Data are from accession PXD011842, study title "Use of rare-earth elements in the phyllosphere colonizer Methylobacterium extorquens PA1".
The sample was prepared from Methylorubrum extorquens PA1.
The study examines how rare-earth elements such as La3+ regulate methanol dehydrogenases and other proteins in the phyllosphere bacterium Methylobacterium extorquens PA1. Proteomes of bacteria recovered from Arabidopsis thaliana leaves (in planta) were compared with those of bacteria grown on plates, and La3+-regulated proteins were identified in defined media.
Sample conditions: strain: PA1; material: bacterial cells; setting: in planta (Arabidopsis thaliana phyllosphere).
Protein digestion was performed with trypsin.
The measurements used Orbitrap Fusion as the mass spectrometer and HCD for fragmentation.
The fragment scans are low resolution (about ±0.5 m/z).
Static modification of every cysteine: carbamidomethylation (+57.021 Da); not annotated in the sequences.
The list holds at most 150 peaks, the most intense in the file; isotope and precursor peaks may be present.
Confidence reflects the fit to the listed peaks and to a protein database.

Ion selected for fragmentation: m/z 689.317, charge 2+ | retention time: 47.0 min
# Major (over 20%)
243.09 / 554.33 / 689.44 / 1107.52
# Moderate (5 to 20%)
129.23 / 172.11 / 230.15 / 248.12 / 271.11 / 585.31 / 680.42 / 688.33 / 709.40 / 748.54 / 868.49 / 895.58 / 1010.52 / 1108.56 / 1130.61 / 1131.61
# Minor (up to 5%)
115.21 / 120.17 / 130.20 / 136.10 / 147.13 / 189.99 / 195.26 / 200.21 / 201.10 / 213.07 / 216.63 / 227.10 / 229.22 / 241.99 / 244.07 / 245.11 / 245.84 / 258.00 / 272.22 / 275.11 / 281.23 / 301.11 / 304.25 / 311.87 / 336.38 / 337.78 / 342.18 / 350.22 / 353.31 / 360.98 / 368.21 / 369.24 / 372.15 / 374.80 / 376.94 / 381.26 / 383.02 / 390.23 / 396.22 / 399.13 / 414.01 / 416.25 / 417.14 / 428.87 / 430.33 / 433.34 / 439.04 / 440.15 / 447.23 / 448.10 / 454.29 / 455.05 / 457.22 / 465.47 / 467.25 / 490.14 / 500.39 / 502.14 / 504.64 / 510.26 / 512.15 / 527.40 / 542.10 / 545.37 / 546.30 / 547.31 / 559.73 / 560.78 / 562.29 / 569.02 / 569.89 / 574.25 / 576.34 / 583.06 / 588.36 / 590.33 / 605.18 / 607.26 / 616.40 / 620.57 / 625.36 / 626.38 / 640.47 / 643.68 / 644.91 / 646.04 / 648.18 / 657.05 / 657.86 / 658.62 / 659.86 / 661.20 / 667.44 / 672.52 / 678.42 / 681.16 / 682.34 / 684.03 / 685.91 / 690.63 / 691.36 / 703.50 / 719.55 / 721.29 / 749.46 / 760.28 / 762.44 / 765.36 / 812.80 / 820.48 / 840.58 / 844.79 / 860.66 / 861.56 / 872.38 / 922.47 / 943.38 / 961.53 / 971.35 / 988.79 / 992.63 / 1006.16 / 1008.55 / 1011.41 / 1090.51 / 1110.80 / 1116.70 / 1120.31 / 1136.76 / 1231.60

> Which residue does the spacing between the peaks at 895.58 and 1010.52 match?
Here the gap is 114.94, a match for aspartate (D) with its residue mass of 115.03.

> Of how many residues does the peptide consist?
14 amino acid residues.

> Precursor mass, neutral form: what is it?
Multiplying (m/z − 1.00728) by 2 gives a neutral mass of 1376.619 Da.

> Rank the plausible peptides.
(+43.01)-AGVPDGEYEAAGAK [0.85]

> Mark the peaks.
- y11, 1107.52
- y11^2, 554.33
- a3, 243.09
- y11+i, 1108.56
- b2, 172.11
- y1-18, 129.23
- p-18^2, 680.42
- b3, 271.11
- y9, 895.58
- y7, 709.40
- y10, 1010.52
- y2-18, 200.21
- y5, 417.14
- y1, 147.13
- y6, 546.30
- y7-18, 691.36
- b13, 1231.60
- imm(Y), 136.10
- y10+i, 1011.41
- b4, 368.21
- b9-18, 943.38
- y11-17, 1090.51
- b4-18, 350.22